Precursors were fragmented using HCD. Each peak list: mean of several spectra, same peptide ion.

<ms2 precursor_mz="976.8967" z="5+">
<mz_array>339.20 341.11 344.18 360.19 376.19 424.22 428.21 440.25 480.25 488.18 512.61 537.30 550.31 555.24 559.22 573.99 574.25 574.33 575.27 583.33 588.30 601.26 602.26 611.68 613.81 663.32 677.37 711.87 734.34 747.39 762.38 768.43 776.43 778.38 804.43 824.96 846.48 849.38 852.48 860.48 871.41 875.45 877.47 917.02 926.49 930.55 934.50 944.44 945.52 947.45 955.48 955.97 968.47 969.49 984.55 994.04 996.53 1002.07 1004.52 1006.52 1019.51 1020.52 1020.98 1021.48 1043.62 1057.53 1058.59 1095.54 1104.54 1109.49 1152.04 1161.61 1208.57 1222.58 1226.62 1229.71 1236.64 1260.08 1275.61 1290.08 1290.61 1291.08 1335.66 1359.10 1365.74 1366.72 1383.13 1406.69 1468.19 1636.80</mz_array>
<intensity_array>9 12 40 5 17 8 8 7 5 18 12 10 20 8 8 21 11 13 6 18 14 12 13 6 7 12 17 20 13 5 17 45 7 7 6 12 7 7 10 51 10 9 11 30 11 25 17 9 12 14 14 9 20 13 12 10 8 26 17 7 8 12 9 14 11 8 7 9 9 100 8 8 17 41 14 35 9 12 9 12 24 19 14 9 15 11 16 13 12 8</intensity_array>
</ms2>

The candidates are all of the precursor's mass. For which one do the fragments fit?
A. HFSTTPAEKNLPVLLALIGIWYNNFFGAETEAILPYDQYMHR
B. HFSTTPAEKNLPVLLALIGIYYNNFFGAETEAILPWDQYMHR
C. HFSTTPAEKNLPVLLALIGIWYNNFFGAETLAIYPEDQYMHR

Answer A: HFSTTPAEKNLPVLLALIGIWYNNFFGAETEAILPYDQYMHR. Count the b and y ions that match: 30 for A, 19 for B and 25 for C.

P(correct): 0.99
Fragment ions:
ion	m/z
b14(3+)	512.61
b15(3+)	550.31
y8(2+)	555.24
b16(3+)	573.99
b5	574.25
b16(3+)+i	574.33
b17(3+)	611.68
b11(2+)	613.81
b13(2+)	711.87
y5	734.34
b14(2+)	768.43
b15(2+)	824.96
y6	849.38
b16(2+)	860.48
b8	871.41
b17(2+)	917.02
y16(2+)	947.45
b26(3+)	996.53
b19(2+)	1002.07
y17(2+)	1020.98
y17(2+)+i	1021.48
b20(2+)	1058.59
b10-H2O	1095.54
y8	1109.49
y20(2+)	1208.57
y9	1222.58
b11	1226.62
y21(2+)	1290.08
y21(2+)+i	1290.61
y10	1335.66
y22(2+)	1383.13
y11	1406.69
y24(2+)	1468.19
y13	1636.80